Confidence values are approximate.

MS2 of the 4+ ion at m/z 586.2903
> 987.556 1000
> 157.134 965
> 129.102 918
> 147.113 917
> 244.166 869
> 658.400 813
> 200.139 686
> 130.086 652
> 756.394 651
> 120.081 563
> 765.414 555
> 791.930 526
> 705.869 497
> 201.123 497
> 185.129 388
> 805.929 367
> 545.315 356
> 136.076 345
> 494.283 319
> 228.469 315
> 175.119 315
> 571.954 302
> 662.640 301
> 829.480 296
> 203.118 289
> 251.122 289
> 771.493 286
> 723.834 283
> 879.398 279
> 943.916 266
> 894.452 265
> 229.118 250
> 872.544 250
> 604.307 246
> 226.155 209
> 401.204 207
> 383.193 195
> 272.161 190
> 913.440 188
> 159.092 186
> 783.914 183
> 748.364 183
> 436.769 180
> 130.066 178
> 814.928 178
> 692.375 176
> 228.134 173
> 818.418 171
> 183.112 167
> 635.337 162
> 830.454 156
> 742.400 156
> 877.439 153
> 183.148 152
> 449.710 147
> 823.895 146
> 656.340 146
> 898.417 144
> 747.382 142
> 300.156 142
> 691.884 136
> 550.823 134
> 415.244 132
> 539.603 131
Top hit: VEDFNRHLDTLTEHYDIPK
Reliability: highly likely, 90%
Calculated mass: 2341.1339 Da | Matched intensity: 29% | Backbone bonds with an ion: 7 of 18 | Protein: Protein FAM32A (FAM32A, Q9Y421) | Residues: 89-107 | Species: Homo sapiens | Neutral mass: 2341.132 Da
Identified fragments: 120.081 imm. F, 129.102 y1-H2O, 130.086 y1-NH3, 136.076 imm. Y, 147.113 y1, 201.123 a2, 226.155 y2-H2O, 229.118 b2, 244.166 y2, 449.710 b7²⁺, 635.337 y5, 662.640 b16³⁺, 748.364 y18³⁺, 898.417 b7

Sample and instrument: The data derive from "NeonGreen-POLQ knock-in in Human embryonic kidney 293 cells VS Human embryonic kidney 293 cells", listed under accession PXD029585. The sample comes from Homo sapiens. Experimental condition: strain: HEK-293T; material: nuclear extract; extract: mNeonGreen-Trap immunoprecipitation. The digestion used trypsin. These are HCD spectra acquired on Orbitrap Exploris 480.